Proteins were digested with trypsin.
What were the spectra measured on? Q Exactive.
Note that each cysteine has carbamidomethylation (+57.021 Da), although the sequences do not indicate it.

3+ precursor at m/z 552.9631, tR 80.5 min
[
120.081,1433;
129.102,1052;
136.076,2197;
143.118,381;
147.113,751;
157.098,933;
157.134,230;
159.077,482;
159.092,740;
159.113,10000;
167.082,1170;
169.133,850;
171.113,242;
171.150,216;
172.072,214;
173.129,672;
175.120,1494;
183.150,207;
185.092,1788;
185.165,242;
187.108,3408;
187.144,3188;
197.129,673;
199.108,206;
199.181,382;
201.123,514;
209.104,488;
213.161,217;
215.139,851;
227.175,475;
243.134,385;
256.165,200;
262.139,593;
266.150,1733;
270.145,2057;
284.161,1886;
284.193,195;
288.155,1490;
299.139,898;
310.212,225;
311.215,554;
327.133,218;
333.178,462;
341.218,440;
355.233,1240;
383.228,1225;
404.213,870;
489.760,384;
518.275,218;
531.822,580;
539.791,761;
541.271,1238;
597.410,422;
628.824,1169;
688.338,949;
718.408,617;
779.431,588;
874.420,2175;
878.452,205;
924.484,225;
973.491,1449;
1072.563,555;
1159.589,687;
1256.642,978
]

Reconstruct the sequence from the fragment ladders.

The precursor appears at m/z 552.9631 with charge 3+; its neutral mass is 1655.867 Da.

Beginning at water plus a proton (19.018), read the y ions from the C-terminus:
y1 147.113: +128.095 = K
y2 262.139: +115.026 = D
y3 333.178: +71.039 = A
y4 404.213: +71.035 = A
y5 541.271: +137.058 = H
y6 688.338: +147.067 = F
y7 874.420: +186.082 = W
y8 973.491: +99.071 = V
y9 1072.563: +99.072 = V
y10 1159.589: +87.026 = S
y11 1256.642: +97.053 = P
Step from the last y ion to MH+: 400.23 = a gap, left open

b series from the N-terminal end, starting value H+ (1.007):
b2 187.108: +186.101 = a gap that fits S + V (order open)
b3 288.155: +101.047 = T

Across the two ladders, b 288.155 to the complement of y 1256.642: 113.09 = L/I

The steps fix [186.101]TLPSVVWFHAADK, where a mass stands for residues that they leave open. Each L may be isoleucine.

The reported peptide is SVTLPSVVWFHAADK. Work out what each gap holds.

186.101 Da is SV, whose residues add up to 186.100.
Its calculated mass is 1655.867 Da, and the precursor gives 1655.867.

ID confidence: 0.99
Peak labels:
  120.08 immonium F
  129.10 y(1)-H2O
  147.11 y(1)
  157.10 internal PS-CO
  159.09 immonium W
  159.11 a(2)
  167.08 internal PS-H2O
  173.13 internal VT-CO
  185.09 internal PS
  187.11 b(2)
  187.14 internal TL-CO
  197.13 internal TL-H2O
  201.12 internal VT
  209.10 internal HA
  215.14 internal TL
  262.14 y(2)
  266.15 internal PSV-H2O
  270.15 b(3)-H2O
  284.16 internal PSV
  288.16 b(3)
  333.18 y(3)
  383.23 b(4)-H2O
  404.21 y(4)
  541.27 y(5)
  628.82 y(11)++
  688.34 y(6)
  874.42 y(7)
  973.49 y(8)
  1072.56 y(9)
  1159.59 y(10)
  1256.64 y(11)